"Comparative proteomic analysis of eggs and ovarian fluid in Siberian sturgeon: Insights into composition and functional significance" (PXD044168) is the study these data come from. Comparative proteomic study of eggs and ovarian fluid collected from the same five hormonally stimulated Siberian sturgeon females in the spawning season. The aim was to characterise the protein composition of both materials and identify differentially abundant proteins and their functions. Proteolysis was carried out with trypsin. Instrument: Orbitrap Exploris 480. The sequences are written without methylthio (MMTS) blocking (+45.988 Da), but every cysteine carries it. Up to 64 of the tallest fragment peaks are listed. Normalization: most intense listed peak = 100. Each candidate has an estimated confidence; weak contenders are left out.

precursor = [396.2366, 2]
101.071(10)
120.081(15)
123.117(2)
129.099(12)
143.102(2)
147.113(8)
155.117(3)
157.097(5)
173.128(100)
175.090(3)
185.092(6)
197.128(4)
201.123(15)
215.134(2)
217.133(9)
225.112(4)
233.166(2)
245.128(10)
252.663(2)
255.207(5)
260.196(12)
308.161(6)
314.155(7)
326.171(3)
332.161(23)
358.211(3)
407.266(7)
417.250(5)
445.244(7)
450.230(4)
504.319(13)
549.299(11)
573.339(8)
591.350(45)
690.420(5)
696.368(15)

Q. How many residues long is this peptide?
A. Residues: 7.

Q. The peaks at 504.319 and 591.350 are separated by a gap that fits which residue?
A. Difference 87.031, in line with serine (S) (residue mass 87.032).

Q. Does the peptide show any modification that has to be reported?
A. No, nothing to report.

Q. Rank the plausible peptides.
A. TVSPFLK
Assignment confidence: confident

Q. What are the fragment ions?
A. 173.128 a2 | 591.350 y5 | 332.161 internal SPF | 120.081 F immonium | 201.123 b2 | 504.319 y4 | 260.196 y2 | 245.128 internal PF | 217.133 internal PF-CO | 147.113 y1 | 573.339 y5-H2O | 407.266 y3 | 445.244 internal SPFL | 185.092 internal SP | 690.420 y6 | 157.097 internal SP-CO | 358.211 internal PFL | 252.663 y4^2+

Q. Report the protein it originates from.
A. Lysosome-associated membrane glycoprotein 2 (EOD39_20044, A0A444TZK7, Acipenser ruthenus), residues 109 to 115.

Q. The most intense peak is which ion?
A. m/z 173.128: a2, the first 2 residues (TV), charge 1+, minus CO.

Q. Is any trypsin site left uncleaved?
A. No site was missed.

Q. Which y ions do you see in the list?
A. y1, y2, y3, y4, y5 and y6.